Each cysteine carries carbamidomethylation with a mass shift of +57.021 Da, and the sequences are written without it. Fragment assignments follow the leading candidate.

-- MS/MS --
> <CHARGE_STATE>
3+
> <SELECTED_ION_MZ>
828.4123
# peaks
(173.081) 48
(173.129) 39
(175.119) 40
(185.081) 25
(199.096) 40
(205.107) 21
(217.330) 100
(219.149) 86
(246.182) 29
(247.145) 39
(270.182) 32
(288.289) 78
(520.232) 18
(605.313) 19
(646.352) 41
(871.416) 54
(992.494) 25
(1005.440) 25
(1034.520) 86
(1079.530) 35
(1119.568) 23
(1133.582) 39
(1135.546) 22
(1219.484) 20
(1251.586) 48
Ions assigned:
y2 +VK	246.18
y5 +WVD	646.35
y9	1034.52
y10 +V	1133.58
b2 +FV	247.15
b11	1251.59
a2	219.15
Rank 1: FVAYYHVGANEVVSDSVWVDVK (prob. 0.90)
Formula: C116H167N27O34
Precursor error: -0.7 ppm
Cleavages seen: 6 of 21
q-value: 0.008
From protein: Complement C3a.1 precursor (c3a.1, A0A8M1P7C1)
Taxon: Danio rerio

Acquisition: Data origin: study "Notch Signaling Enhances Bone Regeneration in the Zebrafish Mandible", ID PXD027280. Taxonomy: Danio rerio. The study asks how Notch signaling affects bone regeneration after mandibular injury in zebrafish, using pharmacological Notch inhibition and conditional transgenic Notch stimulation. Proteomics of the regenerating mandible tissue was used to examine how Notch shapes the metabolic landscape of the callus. Recorded for this sample: material: regenerating mandible tissue. The digesting enzyme was trypsin. Measured on Q Exactive HF. Where isotope peaks gave a fragment's charge, it was converted to its singly charged m/z.